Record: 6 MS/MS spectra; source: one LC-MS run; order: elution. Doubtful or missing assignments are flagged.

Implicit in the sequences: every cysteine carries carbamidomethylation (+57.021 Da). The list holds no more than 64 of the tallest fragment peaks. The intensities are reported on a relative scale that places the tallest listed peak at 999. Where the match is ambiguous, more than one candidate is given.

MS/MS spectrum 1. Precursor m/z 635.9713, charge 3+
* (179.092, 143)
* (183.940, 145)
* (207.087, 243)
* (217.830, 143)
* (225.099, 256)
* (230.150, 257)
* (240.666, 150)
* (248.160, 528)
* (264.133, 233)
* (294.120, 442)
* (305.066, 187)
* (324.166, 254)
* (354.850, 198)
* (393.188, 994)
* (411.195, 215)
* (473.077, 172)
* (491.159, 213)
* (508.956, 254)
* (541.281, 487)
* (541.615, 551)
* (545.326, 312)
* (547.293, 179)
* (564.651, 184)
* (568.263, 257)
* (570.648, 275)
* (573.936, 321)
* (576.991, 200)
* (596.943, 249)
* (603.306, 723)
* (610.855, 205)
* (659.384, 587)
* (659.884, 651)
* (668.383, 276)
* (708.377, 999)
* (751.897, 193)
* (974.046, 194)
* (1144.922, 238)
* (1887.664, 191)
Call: VSHS(+79.97)PPPKQRS(+79.97)PTVTK
Certainty: 0.75
Other possibilities: VS(+79.97)HSPPPKQRS(+79.97)PTVTK [0.10]
What each peak is (top candidate):
* (179.092, 143) = unassigned
* (183.940, 145) = unassigned
* (207.087, 243) = SH-H2O internal
* (217.830, 143) = unassigned
* (225.099, 256) = SH internal
* (230.150, 257) = y2-H2O+
* (240.666, 150) = unassigned
* (248.160, 528) = y2+
* (264.133, 233) = unassigned
* (294.120, 442) = unassigned
* (305.066, 187) = HS(+79.97) internal
* (324.166, 254) = b3+
* (354.850, 198) = unassigned
* (393.188, 994) = b4-H3PO4+
* (411.195, 215) = unassigned
* (473.077, 172) = unassigned
* (491.159, 213) = b4+
* (508.956, 254) = unassigned
* (541.281, 487) = unassigned
* (541.615, 551) = unassigned
* (545.326, 312) = y5+
* (547.293, 179) = unassigned
* (564.651, 184) = unassigned
* (568.263, 257) = unassigned
* (570.648, 275) = unassigned
* (573.936, 321) = y14+++
* (576.991, 200) = unassigned
* (596.943, 249) = unassigned
* (603.306, 723) = parent-H3PO4+++
* (610.855, 205) = y11-H3PO4++
* (659.384, 587) = y12-H3PO4++
* (659.884, 651) = y12-H3PO4++ isotope
* (668.383, 276) = unassigned
* (708.377, 999) = y12++
* (751.897, 193) = unassigned
* (974.046, 194) = unassigned
* (1144.922, 238) = unassigned
* (1887.664, 191) = unassigned

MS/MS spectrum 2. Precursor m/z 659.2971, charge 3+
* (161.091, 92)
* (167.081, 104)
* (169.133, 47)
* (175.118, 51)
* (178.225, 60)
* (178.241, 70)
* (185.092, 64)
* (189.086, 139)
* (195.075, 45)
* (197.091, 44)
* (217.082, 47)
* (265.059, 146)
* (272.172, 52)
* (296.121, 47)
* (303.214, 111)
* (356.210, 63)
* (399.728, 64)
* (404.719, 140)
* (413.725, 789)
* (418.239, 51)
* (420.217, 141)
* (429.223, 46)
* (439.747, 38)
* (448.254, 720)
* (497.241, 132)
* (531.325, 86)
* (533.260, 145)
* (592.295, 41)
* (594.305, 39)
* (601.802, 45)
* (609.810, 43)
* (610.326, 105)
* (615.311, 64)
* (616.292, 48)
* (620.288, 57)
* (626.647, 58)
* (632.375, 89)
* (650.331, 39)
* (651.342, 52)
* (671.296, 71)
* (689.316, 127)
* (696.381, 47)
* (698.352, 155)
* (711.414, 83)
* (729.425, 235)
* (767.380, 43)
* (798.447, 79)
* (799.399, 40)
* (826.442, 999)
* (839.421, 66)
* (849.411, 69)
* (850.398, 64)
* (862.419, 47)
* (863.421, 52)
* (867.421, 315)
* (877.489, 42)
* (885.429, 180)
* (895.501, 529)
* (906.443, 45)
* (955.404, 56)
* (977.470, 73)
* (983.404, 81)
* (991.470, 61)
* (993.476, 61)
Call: TSSKESS(+79.97)PVPS(+79.97)PTLDRK
Certainty: 0.95
Other possibilities: n/a
What each peak is:
* (161.091, 92) = a2+
* (167.081, 104) = unassigned
* (169.133, 47) = unassigned
* (175.118, 51) = unassigned
* (178.225, 60) = unassigned
* (178.241, 70) = unassigned
* (185.092, 64) = unassigned
* (189.086, 139) = b2+
* (195.075, 45) = unassigned
* (197.091, 44) = unassigned
* (217.082, 47) = ES internal
* (265.059, 146) = S(+79.97)P internal
* (272.172, 52) = unassigned
* (296.121, 47) = unassigned
* (303.214, 111) = y2+
* (356.210, 63) = y6-H2O++
* (399.728, 64) = y7-H3PO4++
* (404.719, 140) = unassigned
* (413.725, 789) = unassigned
* (418.239, 51) = y3+
* (420.217, 141) = unassigned
* (429.223, 46) = unassigned
* (439.747, 38) = unassigned
* (448.254, 720) = y8-H3PO4++
* (497.241, 132) = y8++
* (531.325, 86) = y4+
* (533.260, 145) = b5+
* (592.295, 41) = a6+
* (594.305, 39) = unassigned
* (601.802, 45) = unassigned
* (609.810, 43) = unassigned
* (610.326, 105) = unassigned
* (615.311, 64) = unassigned
* (616.292, 48) = unassigned
* (620.288, 57) = b6+
* (626.647, 58) = unassigned
* (632.375, 89) = y5+
* (650.331, 39) = unassigned
* (651.342, 52) = unassigned
* (671.296, 71) = unassigned
* (689.316, 127) = b7-H3PO4+
* (696.381, 47) = unassigned
* (698.352, 155) = unassigned
* (711.414, 83) = y6-H2O+
* (729.425, 235) = y6+
* (767.380, 43) = unassigned
* (798.447, 79) = y7-H3PO4+
* (799.399, 40) = unassigned
* (826.442, 999) = unassigned
* (839.421, 66) = unassigned
* (849.411, 69) = unassigned
* (850.398, 64) = unassigned
* (862.419, 47) = unassigned
* (863.421, 52) = unassigned
* (867.421, 315) = unassigned
* (877.489, 42) = unassigned
* (885.429, 180) = b9-H3PO4+
* (895.501, 529) = y8-H3PO4+
* (906.443, 45) = unassigned
* (955.404, 56) = unassigned
* (977.470, 73) = unassigned
* (983.404, 81) = b9+
* (991.470, 61) = unassigned
* (993.476, 61) = y8+

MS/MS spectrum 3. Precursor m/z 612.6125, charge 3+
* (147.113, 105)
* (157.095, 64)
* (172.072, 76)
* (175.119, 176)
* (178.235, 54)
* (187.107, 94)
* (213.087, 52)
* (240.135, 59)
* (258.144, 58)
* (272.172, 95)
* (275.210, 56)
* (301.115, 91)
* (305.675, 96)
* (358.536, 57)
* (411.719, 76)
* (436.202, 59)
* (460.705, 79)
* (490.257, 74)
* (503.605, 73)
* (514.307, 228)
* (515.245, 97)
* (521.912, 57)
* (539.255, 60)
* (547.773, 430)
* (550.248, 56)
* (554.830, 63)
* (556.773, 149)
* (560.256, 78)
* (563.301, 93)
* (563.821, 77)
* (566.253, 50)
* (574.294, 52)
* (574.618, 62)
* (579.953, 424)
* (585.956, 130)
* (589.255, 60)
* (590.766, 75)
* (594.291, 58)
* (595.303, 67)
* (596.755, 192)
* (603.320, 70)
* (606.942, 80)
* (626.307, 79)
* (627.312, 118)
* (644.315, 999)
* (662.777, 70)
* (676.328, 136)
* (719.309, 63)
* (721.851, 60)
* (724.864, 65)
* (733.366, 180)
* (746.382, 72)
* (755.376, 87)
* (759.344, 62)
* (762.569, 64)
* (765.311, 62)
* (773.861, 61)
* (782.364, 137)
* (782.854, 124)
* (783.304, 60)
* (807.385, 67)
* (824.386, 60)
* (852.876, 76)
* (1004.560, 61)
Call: ASNPDLRRS(+79.97)DPGWER
Certainty: 0.90
Other possibilities: n/a
What each peak is:
* (147.113, 105) = unassigned
* (157.095, 64) = unassigned
* (172.072, 76) = unassigned
* (175.119, 176) = y1+
* (178.235, 54) = unassigned
* (187.107, 94) = unassigned
* (213.087, 52) = PD internal
* (240.135, 59) = unassigned
* (258.144, 58) = unassigned
* (272.172, 95) = unassigned
* (275.210, 56) = unassigned
* (301.115, 91) = unassigned
* (305.675, 96) = unassigned
* (358.536, 57) = unassigned
* (411.719, 76) = unassigned
* (436.202, 59) = unassigned
* (460.705, 79) = unassigned
* (490.257, 74) = b9-H3PO4++
* (503.605, 73) = unassigned
* (514.307, 228) = unassigned
* (515.245, 97) = unassigned
* (521.912, 57) = unassigned
* (539.255, 60) = b9++
* (547.773, 430) = b10-H3PO4++
* (550.248, 56) = unassigned
* (554.830, 63) = unassigned
* (556.773, 149) = unassigned
* (560.256, 78) = unassigned
* (563.301, 93) = unassigned
* (563.821, 77) = unassigned
* (566.253, 50) = unassigned
* (574.294, 52) = unassigned
* (574.618, 62) = unassigned
* (579.953, 424) = parent-H3PO4+++
* (585.956, 130) = unassigned
* (589.255, 60) = unassigned
* (590.766, 75) = unassigned
* (594.291, 58) = unassigned
* (595.303, 67) = unassigned
* (596.755, 192) = b10++
* (603.320, 70) = unassigned
* (606.942, 80) = parent-NH3+++
* (626.307, 79) = y5-H2O+
* (627.312, 118) = unassigned
* (644.315, 999) = y5+
* (662.777, 70) = unassigned
* (676.328, 136) = y10++
* (719.309, 63) = unassigned
* (721.851, 60) = unassigned
* (724.864, 65) = unassigned
* (733.366, 180) = y12-H3PO4++
* (746.382, 72) = unassigned
* (755.376, 87) = unassigned
* (759.344, 62) = y6+
* (762.569, 64) = unassigned
* (765.311, 62) = unassigned
* (773.861, 61) = unassigned
* (782.364, 137) = y12++
* (782.854, 124) = unassigned
* (783.304, 60) = unassigned
* (807.385, 67) = unassigned
* (824.386, 60) = unassigned
* (852.876, 76) = unassigned
* (1004.560, 61) = unassigned

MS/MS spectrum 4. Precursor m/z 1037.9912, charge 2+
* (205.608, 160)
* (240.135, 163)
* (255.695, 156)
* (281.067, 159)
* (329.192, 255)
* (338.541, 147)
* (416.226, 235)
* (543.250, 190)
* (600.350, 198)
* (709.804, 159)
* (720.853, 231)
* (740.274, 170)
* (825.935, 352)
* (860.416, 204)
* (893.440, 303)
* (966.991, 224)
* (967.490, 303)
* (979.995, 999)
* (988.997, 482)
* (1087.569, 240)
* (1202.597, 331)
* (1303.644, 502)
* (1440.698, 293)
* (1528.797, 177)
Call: GVTS(+79.97)PLHTDTEKEAISPGR
Certainty: 0.75
Other possibilities: GVT(+79.97)SPLHTDTEKEAISPGR [0.15]
What each peak is (top candidate):
* (205.608, 160) = unassigned
* (240.135, 163) = b3-H2O+
* (255.695, 156) = unassigned
* (281.067, 159) = unassigned
* (329.192, 255) = y3+
* (338.541, 147) = unassigned
* (416.226, 235) = y4+
* (543.250, 190) = unassigned
* (600.350, 198) = y6+
* (709.804, 159) = unassigned
* (720.853, 231) = y13++
* (740.274, 170) = unassigned
* (825.935, 352) = y15++
* (860.416, 204) = unassigned
* (893.440, 303) = unassigned
* (966.991, 224) = unassigned
* (967.490, 303) = unassigned
* (979.995, 999) = unassigned
* (988.997, 482) = parent-H3PO4++
* (1087.569, 240) = y10+
* (1202.597, 331) = y11+
* (1303.644, 502) = y12+
* (1440.698, 293) = y13+
* (1528.797, 177) = unassigned

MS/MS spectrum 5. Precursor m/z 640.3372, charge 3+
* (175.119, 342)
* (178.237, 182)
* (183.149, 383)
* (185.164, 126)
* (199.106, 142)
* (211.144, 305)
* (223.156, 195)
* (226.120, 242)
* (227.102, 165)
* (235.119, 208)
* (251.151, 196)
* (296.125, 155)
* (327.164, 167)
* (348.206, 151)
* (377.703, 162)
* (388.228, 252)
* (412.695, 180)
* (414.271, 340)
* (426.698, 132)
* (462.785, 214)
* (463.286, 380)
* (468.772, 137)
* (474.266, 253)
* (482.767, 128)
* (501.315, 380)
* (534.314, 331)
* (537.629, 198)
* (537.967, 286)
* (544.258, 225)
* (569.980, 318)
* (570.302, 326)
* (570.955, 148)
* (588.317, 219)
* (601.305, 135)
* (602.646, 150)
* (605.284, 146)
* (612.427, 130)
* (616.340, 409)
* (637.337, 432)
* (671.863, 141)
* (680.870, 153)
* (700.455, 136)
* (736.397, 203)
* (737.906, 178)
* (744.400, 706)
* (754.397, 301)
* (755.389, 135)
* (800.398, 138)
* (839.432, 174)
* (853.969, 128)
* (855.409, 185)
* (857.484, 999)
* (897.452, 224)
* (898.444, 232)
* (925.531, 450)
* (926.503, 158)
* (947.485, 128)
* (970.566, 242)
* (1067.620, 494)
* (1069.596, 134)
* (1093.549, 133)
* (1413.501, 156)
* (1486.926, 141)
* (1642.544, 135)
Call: LPHIS(+79.97)SHPLLQDLAAAR
Certainty: 0.70
Other possibilities: LPHISS(+79.97)HPLLQDLAAAR [0.30]
What each peak is (top candidate):
* (175.119, 342) = y1+
* (178.237, 182) = unassigned
* (183.149, 383) = a2+
* (185.164, 126) = unassigned
* (199.106, 142) = unassigned
* (211.144, 305) = b2+
* (223.156, 195) = unassigned
* (226.120, 242) = unassigned
* (227.102, 165) = unassigned
* (235.119, 208) = unassigned
* (251.151, 196) = unassigned
* (296.125, 155) = unassigned
* (327.164, 167) = unassigned
* (348.206, 151) = b3+
* (377.703, 162) = b7-H3PO4++
* (388.228, 252) = y4+
* (412.695, 180) = unassigned
* (414.271, 340) = unassigned
* (426.698, 132) = unassigned
* (462.785, 214) = unassigned
* (463.286, 380) = unassigned
* (468.772, 137) = unassigned
* (474.266, 253) = unassigned
* (482.767, 128) = b9-H3PO4++
* (501.315, 380) = y5+
* (534.314, 331) = y10++
* (537.629, 198) = unassigned
* (537.967, 286) = unassigned
* (544.258, 225) = unassigned
* (569.980, 318) = unassigned
* (570.302, 326) = unassigned
* (570.955, 148) = unassigned
* (588.317, 219) = unassigned
* (601.305, 135) = unassigned
* (602.646, 150) = unassigned
* (605.284, 146) = unassigned
* (612.427, 130) = unassigned
* (616.340, 409) = y6+
* (637.337, 432) = unassigned
* (671.863, 141) = unassigned
* (680.870, 153) = y13-H3PO4++
* (700.455, 136) = unassigned
* (736.397, 203) = unassigned
* (737.906, 178) = unassigned
* (744.400, 706) = y7+
* (754.397, 301) = b7-H3PO4+
* (755.389, 135) = unassigned
* (800.398, 138) = unassigned
* (839.432, 174) = unassigned
* (853.969, 128) = unassigned
* (855.409, 185) = unassigned
* (857.484, 999) = y8+
* (897.452, 224) = unassigned
* (898.444, 232) = unassigned
* (925.531, 450) = unassigned
* (926.503, 158) = unassigned
* (947.485, 128) = unassigned
* (970.566, 242) = y9+
* (1067.620, 494) = y10+
* (1069.596, 134) = unassigned
* (1093.549, 133) = unassigned
* (1413.501, 156) = unassigned
* (1486.926, 141) = unassigned
* (1642.544, 135) = unassigned

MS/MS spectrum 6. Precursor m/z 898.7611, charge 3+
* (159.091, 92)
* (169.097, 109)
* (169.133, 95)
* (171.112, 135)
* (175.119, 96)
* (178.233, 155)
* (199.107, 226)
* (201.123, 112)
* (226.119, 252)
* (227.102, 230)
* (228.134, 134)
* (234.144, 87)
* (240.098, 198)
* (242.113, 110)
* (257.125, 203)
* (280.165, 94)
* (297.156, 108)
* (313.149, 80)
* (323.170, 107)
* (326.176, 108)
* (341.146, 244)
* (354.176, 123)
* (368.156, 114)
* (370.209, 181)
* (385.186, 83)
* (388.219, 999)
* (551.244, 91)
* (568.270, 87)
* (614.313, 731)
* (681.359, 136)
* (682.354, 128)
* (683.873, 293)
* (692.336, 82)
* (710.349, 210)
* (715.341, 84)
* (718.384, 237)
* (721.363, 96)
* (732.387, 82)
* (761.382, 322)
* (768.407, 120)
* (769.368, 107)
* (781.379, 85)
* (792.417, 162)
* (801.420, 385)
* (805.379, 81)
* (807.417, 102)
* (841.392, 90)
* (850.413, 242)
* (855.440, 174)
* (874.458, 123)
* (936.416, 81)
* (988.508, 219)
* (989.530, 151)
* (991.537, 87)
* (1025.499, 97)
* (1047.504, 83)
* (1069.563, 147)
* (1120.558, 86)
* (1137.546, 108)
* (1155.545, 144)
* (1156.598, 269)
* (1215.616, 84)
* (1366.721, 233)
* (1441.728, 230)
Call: AVGSMPTAGSAGS(+79.97)VPENLNLFPEPGSK
Certainty: 0.50
Other possibilities: AVGSMPTAGS(+79.97)AGSVPENLNLFPEPGSK [0.35]; other [0.15]
What each peak is (top candidate):
* (159.091, 92) = unassigned
* (169.097, 109) = unassigned
* (169.133, 95) = unassigned
* (171.112, 135) = b2+
* (175.119, 96) = unassigned
* (178.233, 155) = unassigned
* (199.107, 226) = unassigned
* (201.123, 112) = unassigned
* (226.119, 252) = unassigned
* (227.102, 230) = unassigned
* (228.134, 134) = b3+
* (234.144, 87) = y2+
* (240.098, 198) = unassigned
* (242.113, 110) = PGS internal
* (257.125, 203) = unassigned
* (280.165, 94) = unassigned
* (297.156, 108) = b4-H2O+
* (313.149, 80) = unassigned
* (323.170, 107) = unassigned
* (326.176, 108) = unassigned
* (341.146, 244) = PEN internal
* (354.176, 123) = unassigned
* (368.156, 114) = unassigned
* (370.209, 181) = y4-H2O+
* (385.186, 83) = unassigned
* (388.219, 999) = y4+
* (551.244, 91) = unassigned
* (568.270, 87) = PENLN internal
* (614.313, 731) = y6+
* (681.359, 136) = PENLNL internal
* (682.354, 128) = unassigned
* (683.873, 293) = unassigned
* (692.336, 82) = unassigned
* (710.349, 210) = unassigned
* (715.341, 84) = b8+
* (718.384, 237) = unassigned
* (721.363, 96) = y13++
* (732.387, 82) = unassigned
* (761.382, 322) = y7+
* (768.407, 120) = unassigned
* (769.368, 107) = unassigned
* (781.379, 85) = unassigned
* (792.417, 162) = unassigned
* (801.420, 385) = unassigned
* (805.379, 81) = unassigned
* (807.417, 102) = unassigned
* (841.392, 90) = b10-H2O+
* (850.413, 242) = unassigned
* (855.440, 174) = unassigned
* (874.458, 123) = y8+
* (936.416, 81) = unassigned
* (988.508, 219) = y9+
* (989.530, 151) = unassigned
* (991.537, 87) = unassigned
* (1025.499, 97) = unassigned
* (1047.504, 83) = unassigned
* (1069.563, 147) = unassigned
* (1120.558, 86) = unassigned
* (1137.546, 108) = unassigned
* (1155.545, 144) = b14-H3PO4+
* (1156.598, 269) = unassigned
* (1215.616, 84) = unassigned
* (1366.721, 233) = unassigned
* (1441.728, 230) = y13+

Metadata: Species of origin: Mus musculus. Recorded for this sample: strain: C57; material: sensorimotor cortex homogenate; treatment: alpha-synuclein preformed fibrils; time: 3 months post-injection; extract: phosphopeptide enrichment (PolyMAC). Proteolysis was carried out with trypsin. The spectra come from Orbitrap Fusion Lumos, and fragmentation was by HCD.